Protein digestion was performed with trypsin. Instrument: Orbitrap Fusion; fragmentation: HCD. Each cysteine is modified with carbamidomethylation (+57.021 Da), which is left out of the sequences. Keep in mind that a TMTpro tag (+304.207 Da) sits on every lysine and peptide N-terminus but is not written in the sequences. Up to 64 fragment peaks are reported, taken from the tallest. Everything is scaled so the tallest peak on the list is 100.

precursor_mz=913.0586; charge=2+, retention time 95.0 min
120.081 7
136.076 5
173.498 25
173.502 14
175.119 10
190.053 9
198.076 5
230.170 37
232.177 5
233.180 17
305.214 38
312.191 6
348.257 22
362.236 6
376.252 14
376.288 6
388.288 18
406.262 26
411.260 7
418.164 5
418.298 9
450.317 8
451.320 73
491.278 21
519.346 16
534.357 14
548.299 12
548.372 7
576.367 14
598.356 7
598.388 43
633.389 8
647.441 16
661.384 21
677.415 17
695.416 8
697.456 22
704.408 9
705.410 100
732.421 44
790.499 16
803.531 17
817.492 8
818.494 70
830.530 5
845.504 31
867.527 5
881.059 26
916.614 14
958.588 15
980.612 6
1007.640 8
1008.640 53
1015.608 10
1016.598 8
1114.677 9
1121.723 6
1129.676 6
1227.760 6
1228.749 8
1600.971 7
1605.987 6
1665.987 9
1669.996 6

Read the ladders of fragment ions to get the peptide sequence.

The 2+ precursor at m/z 913.0586 corresponds to a neutral mass of 1824.103 Da.

We read the y series from the C-terminus, starting from water plus a proton (19.018):
y1 451.320: +432.302 = K(+304.21)
y2 598.356: +147.036 = M(+15.99)
y 867.527: +269.171 = a gap consistent with L/I + R
y 980.612: +113.085 = L/I
What remains between the final y ion and the whole peptide (MH+)? 844.50 = a gap (residues unknown)

The b ions, taken from the N-terminus, build up from a proton (1.007):
b1 376.252: +375.245 = A with the terminal +304.21
b2 491.278: +115.026 = D
b3 548.299: +57.021 = G
b4 661.384: +113.085 = L/I
b5 732.421: +71.037 = A
b6 845.504: +113.083 = L/I
b7 958.588: +113.084 = L/I
b8 1015.608: +57.020 = G
b9 1114.677: +99.069 = V
b10 1227.760: +113.083 = L/I
Last b ion to MH+ minus water: 579.34 = a gap consistent with K(+304.21) + M(+15.99)

The matching sequence is ADGLAIIGVLM[Oxidation]K, which has a calculated mass of 1824.104 Da. These steps cannot tell L from I.

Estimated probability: 0.99
Annotated peaks:
  451.32 y1
  732.42 b5
  305.21 tag ion
  845.50 b6
  881.06 prec-64(2+)
  348.26 a1
  491.28 b2
  661.38 b4
  803.53 y5-64
  647.44 y3-64
  958.59 b7
  376.25 b1
  916.61 y6-64
  534.36 y2-64
  548.30 b3
  1015.61 b8
  1114.68 b9
  633.39 a4
  598.36 y2
  980.61 y6
  1227.76 b10
  867.53 y5